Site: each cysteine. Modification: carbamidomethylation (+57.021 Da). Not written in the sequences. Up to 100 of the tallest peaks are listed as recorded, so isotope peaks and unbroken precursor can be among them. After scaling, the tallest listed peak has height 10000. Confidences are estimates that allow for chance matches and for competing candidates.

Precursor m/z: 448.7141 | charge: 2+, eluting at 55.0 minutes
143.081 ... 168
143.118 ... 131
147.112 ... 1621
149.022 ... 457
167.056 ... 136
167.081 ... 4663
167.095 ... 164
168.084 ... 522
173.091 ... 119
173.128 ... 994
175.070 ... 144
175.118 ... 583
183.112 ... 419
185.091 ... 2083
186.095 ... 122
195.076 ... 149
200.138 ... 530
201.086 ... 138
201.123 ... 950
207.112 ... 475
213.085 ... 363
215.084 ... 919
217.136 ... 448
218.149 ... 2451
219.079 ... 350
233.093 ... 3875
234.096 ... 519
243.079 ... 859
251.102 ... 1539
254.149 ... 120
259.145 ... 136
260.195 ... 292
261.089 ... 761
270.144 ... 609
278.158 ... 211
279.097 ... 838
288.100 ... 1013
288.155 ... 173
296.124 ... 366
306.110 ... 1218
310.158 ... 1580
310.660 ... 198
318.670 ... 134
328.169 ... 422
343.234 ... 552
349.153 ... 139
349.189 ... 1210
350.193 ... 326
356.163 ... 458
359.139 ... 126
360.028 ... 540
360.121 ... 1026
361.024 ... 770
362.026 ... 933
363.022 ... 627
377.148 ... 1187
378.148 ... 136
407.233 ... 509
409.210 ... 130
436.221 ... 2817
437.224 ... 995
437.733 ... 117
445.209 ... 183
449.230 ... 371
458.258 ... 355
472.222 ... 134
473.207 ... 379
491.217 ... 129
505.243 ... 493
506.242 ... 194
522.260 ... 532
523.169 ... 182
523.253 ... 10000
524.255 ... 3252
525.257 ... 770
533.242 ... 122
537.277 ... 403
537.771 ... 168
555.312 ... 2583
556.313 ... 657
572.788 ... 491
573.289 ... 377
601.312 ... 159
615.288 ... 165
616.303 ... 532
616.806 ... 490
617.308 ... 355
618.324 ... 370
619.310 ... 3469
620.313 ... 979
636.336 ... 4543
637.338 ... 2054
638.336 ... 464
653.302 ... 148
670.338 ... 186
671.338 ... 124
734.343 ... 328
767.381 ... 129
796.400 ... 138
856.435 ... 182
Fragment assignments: 147.112 is y1 +K, 218.149 is y2 +A, 349.189 is y3 +M, 436.221 is y4 +S, 523.253 is y5 +S, 636.336 is y6 +I, 318.670 is y6^2+, 767.381 is y7 +M, 261.089 is b2 +EM, 200.138 is y2-H2O, 201.123 is y2-NH3, 505.243 is y5-H2O, 618.324 is y6-H2O, 619.310 is y6-NH3, 310.158 is y6-NH3^2+, 243.079 is b2-H2O, 356.163 is b3-H2O, 233.093 is a2, 175.070 is internal-SS, 219.079 is internal-SM, 270.144 is internal-ISS-H2O, 288.100 is internal-SSM-H2O, 288.155 is internal-ISS, 306.110 is internal-SSM, 377.148 is internal-SSMA, 234.096 is a2 13C, 310.660 is y6-NH3^2+ 13C, 350.193 is y3 13C, 378.148 is internal-SSMA 13C, 437.224 is y4 13C, 506.242 is y5-H2O 13C, 524.255 is y5 13C, 525.257 is y5 13C2, 620.313 is y6-NH3 13C, 637.338 is y6 13C, 638.336 is y6 13C2
Top hit: EMISSMAK
Probability: 0.99
PTMs: none
Elemental formula: C36H65N9O13S2
Monoisotopic mass: 895.4143 Da
Share of listed intensity explained: 61%
Cleavages seen: 7 of 7
From protein: Alanine dehydrogenase (alaDH, Q6MKC3)
Location: 253-260
Order taken from the database: none

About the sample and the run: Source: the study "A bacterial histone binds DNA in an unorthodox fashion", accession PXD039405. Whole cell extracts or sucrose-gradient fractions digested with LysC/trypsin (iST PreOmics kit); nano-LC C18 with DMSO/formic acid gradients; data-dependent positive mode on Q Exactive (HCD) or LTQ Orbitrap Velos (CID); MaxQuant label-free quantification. The sample: organism: Bdellovibrio bacteriovorus; material: cells; extract: whole cell extract; method: Q Exactive, HCD, 120 min gradient. Digestion enzyme: trypsin. Fragment ions were generated by HCD.